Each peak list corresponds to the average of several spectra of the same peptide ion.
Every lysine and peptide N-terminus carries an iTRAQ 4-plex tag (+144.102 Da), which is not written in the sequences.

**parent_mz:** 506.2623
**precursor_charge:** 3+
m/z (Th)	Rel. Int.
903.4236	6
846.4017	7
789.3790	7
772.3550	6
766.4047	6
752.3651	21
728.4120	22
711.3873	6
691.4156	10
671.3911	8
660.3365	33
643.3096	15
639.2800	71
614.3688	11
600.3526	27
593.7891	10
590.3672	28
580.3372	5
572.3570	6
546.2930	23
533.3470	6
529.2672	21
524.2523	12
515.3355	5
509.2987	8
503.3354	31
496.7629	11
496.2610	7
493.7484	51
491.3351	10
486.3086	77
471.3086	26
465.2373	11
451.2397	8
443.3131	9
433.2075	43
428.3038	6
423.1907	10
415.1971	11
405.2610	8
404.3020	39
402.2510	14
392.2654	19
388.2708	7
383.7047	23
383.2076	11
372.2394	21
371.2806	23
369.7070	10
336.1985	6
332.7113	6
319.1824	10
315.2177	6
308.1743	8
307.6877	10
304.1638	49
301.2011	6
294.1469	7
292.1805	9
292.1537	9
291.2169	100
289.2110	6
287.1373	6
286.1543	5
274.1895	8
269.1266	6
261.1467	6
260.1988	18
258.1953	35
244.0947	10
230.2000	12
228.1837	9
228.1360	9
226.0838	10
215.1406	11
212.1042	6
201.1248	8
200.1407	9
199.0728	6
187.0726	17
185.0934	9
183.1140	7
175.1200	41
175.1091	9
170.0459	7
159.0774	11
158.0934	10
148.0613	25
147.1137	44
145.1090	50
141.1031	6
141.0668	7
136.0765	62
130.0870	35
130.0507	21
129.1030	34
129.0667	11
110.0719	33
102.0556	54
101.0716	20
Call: LIDQGGENLEER - 0.99
Mods: only the fixed ones
Chemical formula: C60[13C]3H105N18[15N]O24
Matched intensity: 35%
Bonds covered: 11 of 11
Order not shown by the fragments: none
Fragment annotation: [(175.1200, "y1"), (304.1638, "y2"), (433.2075, "y3"), (546.2930, "y4"), (660.3365, "y5"), (789.3790, "y6"), (846.4017, "y7"), (903.4236, "y8"), (258.1953, "b1"), (371.2806, "b2"), (486.3086, "b3"), (614.3688, "b4"), (671.3911, "b5"), (728.4120, "b6"), (158.0934, "y1-NH3"), (286.1543, "y2-H2O"), (287.1373, "y2-NH3"), (415.1971, "y3-H2O"), (529.2672, "y4-NH3"), (643.3096, "y5-NH3"), (772.3550, "y6-NH3"), (711.3873, "b6-NH3"), (230.2000, "a1"), (226.0838, "internal GGE-H2O"), (244.0947, "internal GGE"), (101.0716, "imm. Q"), (102.0556, "imm. E"), (145.1090, "cleaved tag")]

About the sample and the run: The sample was obtained from Plasmodium falciparum. Ion dissociation was performed by HCD.